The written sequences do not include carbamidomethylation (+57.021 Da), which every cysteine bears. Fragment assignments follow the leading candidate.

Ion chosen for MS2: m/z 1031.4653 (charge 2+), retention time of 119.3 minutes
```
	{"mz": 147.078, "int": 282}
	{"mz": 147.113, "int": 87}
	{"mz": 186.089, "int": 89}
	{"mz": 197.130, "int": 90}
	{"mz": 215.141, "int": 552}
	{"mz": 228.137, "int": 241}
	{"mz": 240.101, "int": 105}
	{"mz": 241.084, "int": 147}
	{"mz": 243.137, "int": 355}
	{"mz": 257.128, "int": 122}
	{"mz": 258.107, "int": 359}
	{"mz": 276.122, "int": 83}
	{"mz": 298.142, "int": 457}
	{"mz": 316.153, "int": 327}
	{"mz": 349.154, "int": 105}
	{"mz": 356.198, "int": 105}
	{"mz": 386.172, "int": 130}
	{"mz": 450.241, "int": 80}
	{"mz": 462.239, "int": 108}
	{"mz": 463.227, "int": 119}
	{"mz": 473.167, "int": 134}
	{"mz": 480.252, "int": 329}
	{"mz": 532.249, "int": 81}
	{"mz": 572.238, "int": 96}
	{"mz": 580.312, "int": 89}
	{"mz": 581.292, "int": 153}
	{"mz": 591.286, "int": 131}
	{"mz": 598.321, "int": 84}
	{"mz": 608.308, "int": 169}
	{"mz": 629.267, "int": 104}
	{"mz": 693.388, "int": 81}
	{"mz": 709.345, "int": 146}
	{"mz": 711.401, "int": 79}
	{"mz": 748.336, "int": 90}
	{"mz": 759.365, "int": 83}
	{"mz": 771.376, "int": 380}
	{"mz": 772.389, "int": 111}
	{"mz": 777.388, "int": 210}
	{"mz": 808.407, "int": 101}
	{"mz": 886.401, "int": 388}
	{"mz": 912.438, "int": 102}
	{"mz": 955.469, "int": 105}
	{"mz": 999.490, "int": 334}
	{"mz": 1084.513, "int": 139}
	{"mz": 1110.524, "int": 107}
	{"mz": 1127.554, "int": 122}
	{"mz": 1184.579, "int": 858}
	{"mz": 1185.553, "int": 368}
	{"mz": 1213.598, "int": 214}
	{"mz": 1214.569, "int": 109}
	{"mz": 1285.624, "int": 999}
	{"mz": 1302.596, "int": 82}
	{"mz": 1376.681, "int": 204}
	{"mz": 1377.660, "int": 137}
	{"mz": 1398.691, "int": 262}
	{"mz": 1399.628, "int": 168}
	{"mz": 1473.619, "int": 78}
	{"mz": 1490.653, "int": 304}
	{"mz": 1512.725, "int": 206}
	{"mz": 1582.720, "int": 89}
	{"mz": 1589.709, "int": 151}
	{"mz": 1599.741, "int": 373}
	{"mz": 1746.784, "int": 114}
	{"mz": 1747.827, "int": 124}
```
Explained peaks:
- 147.113: y1 +K
- 450.241: y4 +MTA
- 709.345: y6 +QM
- 808.407: y7 +V
- 955.469: y8 +F
- 1084.513: y9 +E
- 1490.653: y12 +NYE
- 1589.709: y13 +V
- 473.167: b5
- 572.238: b6 +V
- 1473.619: y12-NH3
Putative IDs:
1. DGDGQVNYEEFVQMMTAK - probable, 85%
Error: +16.5 ppm
Cleavages seen: 8 of 17
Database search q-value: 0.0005
Source protein: Calmodulin-1 (CALM1, P0DP23)
Residues: 132-149
Taxon: Homo sapiens
Measured neutral mass: 2060.916 Da

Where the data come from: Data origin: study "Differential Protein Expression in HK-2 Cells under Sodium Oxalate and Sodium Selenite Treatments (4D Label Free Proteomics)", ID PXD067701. Sample from Homo sapiens. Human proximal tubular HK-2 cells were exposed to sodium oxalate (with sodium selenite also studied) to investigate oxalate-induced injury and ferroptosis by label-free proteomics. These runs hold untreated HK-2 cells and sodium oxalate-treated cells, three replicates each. The sample: strain: HK-2; material: cells. The proteins had been digested by trypsin. Recorded with HCD fragmentation (instrument: Q Exactive).